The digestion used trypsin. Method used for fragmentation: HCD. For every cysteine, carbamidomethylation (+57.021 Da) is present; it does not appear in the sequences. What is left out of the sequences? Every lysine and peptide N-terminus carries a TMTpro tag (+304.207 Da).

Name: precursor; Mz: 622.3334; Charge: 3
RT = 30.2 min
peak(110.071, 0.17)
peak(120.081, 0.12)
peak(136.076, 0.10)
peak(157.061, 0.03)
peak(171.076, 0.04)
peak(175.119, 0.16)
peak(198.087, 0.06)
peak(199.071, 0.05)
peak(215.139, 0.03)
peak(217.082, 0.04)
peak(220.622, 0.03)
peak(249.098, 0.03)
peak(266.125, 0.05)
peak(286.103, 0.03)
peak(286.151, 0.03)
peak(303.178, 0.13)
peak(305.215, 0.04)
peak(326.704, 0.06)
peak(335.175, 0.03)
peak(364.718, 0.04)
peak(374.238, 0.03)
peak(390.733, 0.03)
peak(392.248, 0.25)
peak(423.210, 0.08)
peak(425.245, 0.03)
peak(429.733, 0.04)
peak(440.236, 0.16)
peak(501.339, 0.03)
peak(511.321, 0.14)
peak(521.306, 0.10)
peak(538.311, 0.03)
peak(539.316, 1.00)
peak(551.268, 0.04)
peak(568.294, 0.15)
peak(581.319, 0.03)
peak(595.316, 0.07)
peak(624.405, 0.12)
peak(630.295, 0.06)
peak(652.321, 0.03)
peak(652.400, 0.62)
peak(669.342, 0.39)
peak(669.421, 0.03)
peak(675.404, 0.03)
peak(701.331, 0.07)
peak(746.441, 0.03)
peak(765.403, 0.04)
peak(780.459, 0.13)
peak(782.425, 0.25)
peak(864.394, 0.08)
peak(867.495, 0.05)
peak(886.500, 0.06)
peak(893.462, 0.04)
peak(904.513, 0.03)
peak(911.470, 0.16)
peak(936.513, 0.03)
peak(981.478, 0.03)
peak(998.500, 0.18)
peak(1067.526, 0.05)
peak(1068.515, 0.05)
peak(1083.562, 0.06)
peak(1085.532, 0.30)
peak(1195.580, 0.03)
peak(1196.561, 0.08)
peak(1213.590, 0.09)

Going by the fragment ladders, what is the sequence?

The precursor appears at m/z 622.3334 with charge 3+; its neutral mass is 1863.978 Da.

In the y series, reading runs from the C-terminus and begins at water plus a proton (19.018):
y1 175.119: +156.101 = R
y2 303.178: +128.059 = Q
y3 440.236: +137.058 = H
y4 568.294: +128.058 = Q
y5 669.342: +101.048 = T
y6 782.425: +113.083 = L/I
y7 911.470: +129.045 = E
y8 998.500: +87.030 = S
y9 1085.532: +87.032 = S
y10 1213.590: +128.058 = Q
Final y -> MH+: 651.40 = an unassigned stretch

b ladder as read from the N-terminus, with a proton (1.007) as the base:
b1 392.248: +391.241 = S with the terminal +304.21
b2 539.316: +147.068 = F
b3 652.400: +113.084 = L/I
b4 780.459: +128.059 = Q
b5 867.495: +87.036 = S
b7 1083.562: +216.067 = a gap that could be D + T, or E + S

Sequence matched: SFIQSSELTQHQR (theoretical mass 1863.976 Da). Telling L from I takes more than these masses.

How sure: 0.99
Peak assignments: {"immonium H": 110.07, "immonium F": 120.08, "y1": 175.12, "SE-H2O internal": 199.07, "LT internal": 215.14, "SE internal": 217.08, "y3(2+)": 220.62, "QH internal": 266.13, "y2-NH3": 286.15, "y2": 303.18, "intact tag": 305.22, "y5(2+)": 335.18, "b1": 392.25, "y3-NH3": 423.21, "y3": 440.24, "a2": 511.32, "b2-H2O": 521.31, "b2": 539.32, "y4-NH3": 551.27, "y4": 568.29, "a3": 624.41, "y5-NH3": 652.32, "b3": 652.40, "y5": 669.34, "y6-NH3": 765.40, "b4": 780.46, "y6": 782.43, "b5": 867.50, "y7-H2O": 893.46, "y7": 911.47, "b6-H2O": 936.51, "y8-NH3": 981.48, "y8": 998.50, "y9-H2O": 1067.53, "y9-NH3": 1068.52, "b7": 1083.56, "y9": 1085.53, "y10-H2O": 1195.58, "y10-NH3": 1196.56, "y10": 1213.59}